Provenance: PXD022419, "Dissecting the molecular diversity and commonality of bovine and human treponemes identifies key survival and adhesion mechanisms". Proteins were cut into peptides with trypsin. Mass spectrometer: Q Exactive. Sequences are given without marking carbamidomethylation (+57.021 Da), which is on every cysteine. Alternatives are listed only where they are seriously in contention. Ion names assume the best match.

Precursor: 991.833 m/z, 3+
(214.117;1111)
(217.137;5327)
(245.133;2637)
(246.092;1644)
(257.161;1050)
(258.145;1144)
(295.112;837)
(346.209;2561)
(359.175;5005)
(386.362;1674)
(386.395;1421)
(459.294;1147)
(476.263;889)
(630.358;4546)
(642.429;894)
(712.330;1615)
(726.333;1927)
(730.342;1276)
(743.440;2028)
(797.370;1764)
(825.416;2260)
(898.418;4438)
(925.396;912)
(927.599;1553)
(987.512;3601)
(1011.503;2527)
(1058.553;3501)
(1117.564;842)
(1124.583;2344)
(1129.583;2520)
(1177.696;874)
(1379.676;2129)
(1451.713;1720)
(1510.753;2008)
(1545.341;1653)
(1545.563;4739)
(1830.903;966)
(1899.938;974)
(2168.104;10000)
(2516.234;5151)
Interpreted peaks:
- 2168.104: y21
- 217.137: a2
- 2516.234: y24
- 359.175: b3
- 630.358: y6
- 987.512: y9
- 1058.553: y10
- 245.133: b2
- 346.209: y3
- 1129.583: y11
- 1379.676: y13
- 743.440: y7
- 246.092: internal-MN
- 459.294: y4
- 258.145: y2-NH3
- 214.117: internal-NV
- 257.161: y2-H2O
- 476.263: internal-PGIAH
Assignment: LMNVSFNPGIAHELASYAADEIGNIAQK
Confidence in the match: fairly confident, 90%
Formula: C131H205N35O42S
Bond coverage: 12 of 27
Neutral mass: 2972.477 Da
Residues the ladder does not order: L1-M2, S5-N7, P8-A15, S16-Y17, D20-E21, G23-N24, A26-K28